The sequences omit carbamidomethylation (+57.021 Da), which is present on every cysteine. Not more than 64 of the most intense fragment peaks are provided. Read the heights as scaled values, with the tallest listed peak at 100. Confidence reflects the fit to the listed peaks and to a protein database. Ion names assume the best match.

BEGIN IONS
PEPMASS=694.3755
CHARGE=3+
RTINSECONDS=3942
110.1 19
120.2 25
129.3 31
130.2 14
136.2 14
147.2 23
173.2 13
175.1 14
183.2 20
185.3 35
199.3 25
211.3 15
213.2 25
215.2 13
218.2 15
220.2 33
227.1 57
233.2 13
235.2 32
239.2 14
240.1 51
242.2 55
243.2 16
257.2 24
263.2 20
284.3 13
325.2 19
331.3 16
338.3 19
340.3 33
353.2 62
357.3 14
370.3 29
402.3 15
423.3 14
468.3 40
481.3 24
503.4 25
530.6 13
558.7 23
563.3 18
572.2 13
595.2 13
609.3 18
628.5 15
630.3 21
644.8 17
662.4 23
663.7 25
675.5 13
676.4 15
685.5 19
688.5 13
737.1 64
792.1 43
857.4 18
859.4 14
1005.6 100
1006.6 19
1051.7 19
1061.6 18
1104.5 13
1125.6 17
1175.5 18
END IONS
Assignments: y1 at 147.2, y2 at 218.2, y3 at 331.3, y4 at 402.3, y10 at 1005.6, y10^2 at 503.4, y14^2 at 737.1, b2 at 240.1, b3 at 353.2, b4 at 481.3, b5 at 609.3, y15-H2O^2 at 792.1, a3 at 325.2, Imm-H at 110.1, y10 iso1 at 1006.6
First choice: [Gln->pyro-Glu]-QQLQQPEIQPNAAHLALAK (0.99)
Mods: cyclisation to pyroglutamate on the N-terminus
Chemical formula: C92H149N27O28
Explained intensity: 33%
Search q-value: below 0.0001
Measured neutral mass: 2080.105 Da

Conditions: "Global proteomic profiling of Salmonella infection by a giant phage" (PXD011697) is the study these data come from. The specimen is from Salmonella phage SPN3US. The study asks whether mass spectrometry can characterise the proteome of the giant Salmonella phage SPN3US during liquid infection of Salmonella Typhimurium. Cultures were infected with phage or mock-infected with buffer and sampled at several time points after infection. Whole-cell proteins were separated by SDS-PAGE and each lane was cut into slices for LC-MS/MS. The sample: material: cells; medium: M9CA medium with glucose. Protein digestion was performed with trypsin. Instrument used: Orbitrap Fusion Lumos. Fragment m/z values are accurate only to about 0.5.